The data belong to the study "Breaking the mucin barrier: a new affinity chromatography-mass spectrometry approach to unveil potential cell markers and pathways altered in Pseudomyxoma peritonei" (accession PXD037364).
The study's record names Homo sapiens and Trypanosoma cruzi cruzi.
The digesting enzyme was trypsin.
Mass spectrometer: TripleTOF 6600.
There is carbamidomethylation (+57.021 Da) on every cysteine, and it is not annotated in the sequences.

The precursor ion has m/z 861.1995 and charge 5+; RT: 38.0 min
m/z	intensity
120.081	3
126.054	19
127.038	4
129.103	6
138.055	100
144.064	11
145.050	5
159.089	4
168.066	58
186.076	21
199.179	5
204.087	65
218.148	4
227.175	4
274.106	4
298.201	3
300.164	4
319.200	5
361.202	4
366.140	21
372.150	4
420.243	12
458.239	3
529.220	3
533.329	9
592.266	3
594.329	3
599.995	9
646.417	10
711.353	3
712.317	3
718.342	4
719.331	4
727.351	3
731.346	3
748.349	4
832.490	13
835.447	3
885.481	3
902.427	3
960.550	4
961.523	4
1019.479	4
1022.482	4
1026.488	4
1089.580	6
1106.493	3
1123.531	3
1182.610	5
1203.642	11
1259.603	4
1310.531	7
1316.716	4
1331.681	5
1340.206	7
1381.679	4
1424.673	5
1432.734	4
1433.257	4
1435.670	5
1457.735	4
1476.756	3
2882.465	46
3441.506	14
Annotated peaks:
129.103 y1-H2O
138.055 HexNAc fragment oxonium
144.064 HexNAc fragment oxonium
159.089 imm W
168.066 HexNAc-2H2O oxonium
186.076 HexNAc-H2O oxonium
199.179 internal LI-CO
204.087 HexNAc oxonium
218.148 y2
227.175 internal LI
319.200 y3
366.140 HexHexNAc oxonium
372.150 internal NEQ
420.243 y4
533.329 y5
592.266 b5
646.417 y6
832.490 y7
902.427 b8-H2O
960.550 y8
1089.580 y9
1203.642 y10
1316.716 y11
1340.206 Y0 2+
1476.756 b14
2882.465 Y1
Top hit: MVSHHN(HexNAc4Hex5)LTTGATLINEQWLLTTAK - fairly high
Mods: an N-glycan of composition HexNAc4Hex5 on N6
Precursor mass error: -1.3 ppm
Backbone bonds with an ion: 11 of 23
Observed mass: 4300.961 Da
Order not fixed by the main ion series: M1-H5, N6-L13, A23-K24